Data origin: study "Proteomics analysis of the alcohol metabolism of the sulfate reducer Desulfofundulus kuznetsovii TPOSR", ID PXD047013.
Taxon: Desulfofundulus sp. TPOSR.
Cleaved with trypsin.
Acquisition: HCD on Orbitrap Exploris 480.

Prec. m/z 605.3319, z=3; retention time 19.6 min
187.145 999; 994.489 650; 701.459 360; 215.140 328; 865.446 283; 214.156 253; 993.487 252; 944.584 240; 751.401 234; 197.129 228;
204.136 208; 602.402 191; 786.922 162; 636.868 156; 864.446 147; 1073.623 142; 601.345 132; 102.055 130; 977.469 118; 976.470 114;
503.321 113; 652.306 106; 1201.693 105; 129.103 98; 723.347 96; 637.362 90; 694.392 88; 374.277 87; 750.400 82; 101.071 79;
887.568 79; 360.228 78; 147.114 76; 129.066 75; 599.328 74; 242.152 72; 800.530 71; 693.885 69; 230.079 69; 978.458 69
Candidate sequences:
1. QIAN(deam)NAGAEGSVVVEKVK 80%
2. QIANN(deam)AGAEGSVVVEKVK 20%
From protein: Chaperonin GroEL (groEL, A0A1M6E6S5)
What each peak is (top candidate):
y1 +K: 147.11
y3 +KV: 374.28
y4 +E: 503.32
y6 +VV: 701.46
y7 +V: 800.53
y8 +S: 887.57
y9 +G: 944.58
y10 +E: 1073.62
y12 +GA: 1201.69
y12^2: 601.35
y13^2 +A: 636.87
y14^2 +N: 693.89
y15^2 +N(deam): 751.40
y16^2 +A: 786.92
b2 +QI: 242.15
y1-H2O: 129.10
b7-H2O: 652.31
b8-H2O: 723.35
a1: 101.07
a2: 214.16
precursor-H2O^3: 599.33
imm(E): 102.06
y14^2 isotope: 694.39